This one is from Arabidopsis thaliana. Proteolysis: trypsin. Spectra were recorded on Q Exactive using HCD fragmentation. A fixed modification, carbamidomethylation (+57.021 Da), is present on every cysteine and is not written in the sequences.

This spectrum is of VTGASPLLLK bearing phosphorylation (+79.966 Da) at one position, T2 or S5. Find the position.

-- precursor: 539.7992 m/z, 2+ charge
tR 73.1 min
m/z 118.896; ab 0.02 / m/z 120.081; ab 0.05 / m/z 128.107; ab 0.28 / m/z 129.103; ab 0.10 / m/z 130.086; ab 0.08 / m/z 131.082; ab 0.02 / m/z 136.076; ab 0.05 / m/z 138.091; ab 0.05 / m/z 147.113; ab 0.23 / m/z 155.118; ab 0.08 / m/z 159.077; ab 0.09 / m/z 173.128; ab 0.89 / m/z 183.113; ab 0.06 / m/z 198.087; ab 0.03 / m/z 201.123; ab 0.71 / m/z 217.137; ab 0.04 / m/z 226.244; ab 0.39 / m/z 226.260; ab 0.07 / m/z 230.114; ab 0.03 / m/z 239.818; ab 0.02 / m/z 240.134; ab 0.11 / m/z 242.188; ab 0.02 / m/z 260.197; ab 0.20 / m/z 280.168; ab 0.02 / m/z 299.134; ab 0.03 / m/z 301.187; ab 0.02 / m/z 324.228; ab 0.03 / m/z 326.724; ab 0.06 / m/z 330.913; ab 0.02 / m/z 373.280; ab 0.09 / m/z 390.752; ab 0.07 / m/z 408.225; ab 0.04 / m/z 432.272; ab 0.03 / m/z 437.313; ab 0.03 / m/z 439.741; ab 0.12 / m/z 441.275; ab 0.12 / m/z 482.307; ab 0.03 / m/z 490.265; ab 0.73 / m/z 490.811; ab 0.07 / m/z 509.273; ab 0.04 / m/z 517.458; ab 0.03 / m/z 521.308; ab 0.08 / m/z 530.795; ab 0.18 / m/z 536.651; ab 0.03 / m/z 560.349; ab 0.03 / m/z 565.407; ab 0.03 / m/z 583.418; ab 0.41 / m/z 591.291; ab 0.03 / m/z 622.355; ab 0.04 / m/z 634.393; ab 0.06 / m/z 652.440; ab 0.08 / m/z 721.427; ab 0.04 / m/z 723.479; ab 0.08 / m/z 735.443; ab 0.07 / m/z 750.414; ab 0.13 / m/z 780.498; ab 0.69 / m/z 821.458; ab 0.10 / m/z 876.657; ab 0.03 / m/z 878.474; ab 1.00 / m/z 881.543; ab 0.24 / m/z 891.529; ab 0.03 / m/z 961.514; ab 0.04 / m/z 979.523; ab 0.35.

The modification resides on S5; written in full, VTGAS[+79.9663]PLLLK. Ion(s) b_2+ at 201.123, y_6+ at 750.414 and y_8+ at 878.474: match for S5, no match for T2.

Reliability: near certain
Annotated peaks: 129.103 [y_1-H2O+], 130.086 [y_1-NH3+], 131.082 [int TG-CO], 147.113 [y_1+], 159.077 [int TG], 173.128 [a_2+], 183.113 [b_2-H2O+], 201.123 [b_2+], 230.114 [int TGA], 240.134 [b_3-H2O+], 242.188 [y_2-H2O+], 260.197 [y_2+], 324.228 [int PLL], 326.724 [y_6-H3PO4++], 373.280 [y_3+], 390.752 [y_8-H3PO4++], 437.313 [int PLLL], 439.741 [y_8++], 441.275 [y_9-H3PO4++], 490.265 [y_9++], 490.811 [precursor-H3PO4++], 530.795 [precursor-H2O++], 583.418 [y_5+], 652.440 [y_6-H3PO4+], 721.427 [b_8-H3PO4+], 723.479 [y_7-H3PO4+], 750.414 [y_6+], 780.498 [y_8-H3PO4+], 821.458 [y_7+], 878.474 [y_8+], 881.543 [y_9-H3PO4+], 961.514 [y_9-H2O+], 979.523 [y_9+]